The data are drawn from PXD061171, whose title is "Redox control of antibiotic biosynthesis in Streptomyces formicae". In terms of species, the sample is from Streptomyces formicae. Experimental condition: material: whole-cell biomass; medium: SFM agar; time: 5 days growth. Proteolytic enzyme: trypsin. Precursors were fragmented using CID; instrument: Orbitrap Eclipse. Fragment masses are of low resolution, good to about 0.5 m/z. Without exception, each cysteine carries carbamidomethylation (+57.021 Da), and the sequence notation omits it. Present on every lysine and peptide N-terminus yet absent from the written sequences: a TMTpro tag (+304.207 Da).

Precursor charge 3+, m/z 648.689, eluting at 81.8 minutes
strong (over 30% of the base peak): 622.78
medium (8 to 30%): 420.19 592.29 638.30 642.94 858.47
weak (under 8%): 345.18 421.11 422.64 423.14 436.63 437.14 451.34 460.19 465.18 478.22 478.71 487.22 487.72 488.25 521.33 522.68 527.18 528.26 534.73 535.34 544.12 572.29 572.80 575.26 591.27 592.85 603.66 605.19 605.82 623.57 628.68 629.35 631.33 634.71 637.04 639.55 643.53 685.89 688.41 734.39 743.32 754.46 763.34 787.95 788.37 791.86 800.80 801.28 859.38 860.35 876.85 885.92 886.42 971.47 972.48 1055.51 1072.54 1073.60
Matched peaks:
345.18  y3
460.19  y4
575.26  y5
688.41  y6
858.47  y8
971.47  y9
1072.54  y10
420.19  b1
638.30  b3
572.29  b8 2+
642.94  prec-H2O 3+
421.11  b1 M+1
859.38  y8 M+1
Candidate peptides:
1. DAFPHTIGLLDDAVR: high
Modified residues: only the fixed ones
Formula: C81[13C]7H139N21[15N]2O26
Calculated monoisotopic mass: 1943.0437 Da
Precursor neutral mass: 1943.045 Da